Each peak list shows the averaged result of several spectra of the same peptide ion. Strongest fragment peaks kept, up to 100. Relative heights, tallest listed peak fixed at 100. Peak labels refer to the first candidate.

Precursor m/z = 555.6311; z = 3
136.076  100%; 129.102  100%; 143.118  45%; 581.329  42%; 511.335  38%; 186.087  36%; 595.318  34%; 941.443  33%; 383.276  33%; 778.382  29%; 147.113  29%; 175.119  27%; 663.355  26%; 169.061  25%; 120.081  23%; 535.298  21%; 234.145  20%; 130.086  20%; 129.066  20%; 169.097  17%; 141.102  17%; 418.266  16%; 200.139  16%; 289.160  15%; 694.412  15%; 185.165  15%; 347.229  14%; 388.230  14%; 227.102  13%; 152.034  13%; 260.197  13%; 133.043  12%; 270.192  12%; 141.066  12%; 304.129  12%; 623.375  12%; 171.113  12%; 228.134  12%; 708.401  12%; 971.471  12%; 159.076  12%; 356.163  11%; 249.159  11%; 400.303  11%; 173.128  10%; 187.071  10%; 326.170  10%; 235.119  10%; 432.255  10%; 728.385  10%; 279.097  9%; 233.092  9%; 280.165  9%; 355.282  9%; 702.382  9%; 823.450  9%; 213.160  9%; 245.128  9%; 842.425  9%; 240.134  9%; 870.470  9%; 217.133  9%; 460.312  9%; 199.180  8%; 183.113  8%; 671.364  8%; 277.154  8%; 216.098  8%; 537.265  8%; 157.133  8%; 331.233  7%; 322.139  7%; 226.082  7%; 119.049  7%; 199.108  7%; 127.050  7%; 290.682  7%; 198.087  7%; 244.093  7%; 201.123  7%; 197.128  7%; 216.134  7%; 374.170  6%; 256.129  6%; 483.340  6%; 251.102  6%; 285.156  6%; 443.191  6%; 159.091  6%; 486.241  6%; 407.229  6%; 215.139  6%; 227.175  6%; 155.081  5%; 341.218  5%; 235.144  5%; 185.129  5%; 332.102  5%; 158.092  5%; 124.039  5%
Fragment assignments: 129.10 y1-18, 130.09 y1-17, 133.04 C(cam) immonium, 136.08 Y immonium, 147.11 y1, 201.12 y4-17^2, 260.20 y2, 270.19 b2, 304.13 YSA-18 internal, 322.14 YSA internal, 331.23 y3, 332.10 C(cam)GN internal, 355.28 a3, 383.28 b3, 418.27 y4, 483.34 a4, 486.24 b8^2, 511.34 b4, 581.33 y5, 671.36 b5, 694.41 y6, 728.39 b6, 823.45 y7, 842.43 b7, 971.47 b8
Top candidate: RLLQC(cam)GNEIYSAIK, confident, 99%
PTMs: carbamidomethylation on C5; Chemical formula: C72H121N21O22S; Share of listed intensity explained: 37%; Protein's organism: Escherichia coli

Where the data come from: Organism of origin: Escherichia coli. The spectra were recorded with HCD fragmentation.